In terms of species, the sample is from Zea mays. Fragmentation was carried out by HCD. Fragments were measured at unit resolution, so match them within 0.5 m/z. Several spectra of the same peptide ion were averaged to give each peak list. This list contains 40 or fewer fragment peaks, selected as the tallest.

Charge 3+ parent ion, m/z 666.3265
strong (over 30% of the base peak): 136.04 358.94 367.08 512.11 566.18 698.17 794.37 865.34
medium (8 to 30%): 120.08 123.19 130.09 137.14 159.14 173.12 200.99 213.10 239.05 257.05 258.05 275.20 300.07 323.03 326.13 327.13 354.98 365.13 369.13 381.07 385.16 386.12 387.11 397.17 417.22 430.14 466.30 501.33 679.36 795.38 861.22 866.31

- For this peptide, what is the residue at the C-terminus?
  That is lysine (K).

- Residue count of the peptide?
  Residue count: 17.

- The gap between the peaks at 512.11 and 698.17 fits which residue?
  They sit 186.06 apart, and that matches tryptophan (W) (residue mass 186.08).

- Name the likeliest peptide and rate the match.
  #1 PDLADWYASLADLYQQK	0.99

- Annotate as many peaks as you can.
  {"y1-NH3": 130.09, "immonium Y": 136.04, "immonium W": 159.14, "b2": 213.10, "y2-NH3": 258.05, "y2": 275.20, "b3": 326.13, "a4": 369.13, "y3-H2O": 385.16, "y3-NH3": 386.12, "b4": 397.17, "b9-H2O^2+": 501.33, "b5": 512.11, "y4": 566.18, "y5": 679.36, "b6": 698.17, "y6": 794.37, "y6 isotope": 795.38, "b7": 861.22, "y7": 865.34, "y7 isotope": 866.31}

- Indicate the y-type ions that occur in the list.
  y2, y4, y5, y6 and y7.

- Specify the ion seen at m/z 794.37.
  The peak at m/z 794.37 comes from y6, that is, the last 6 residues (DLYQQK), charge 1+.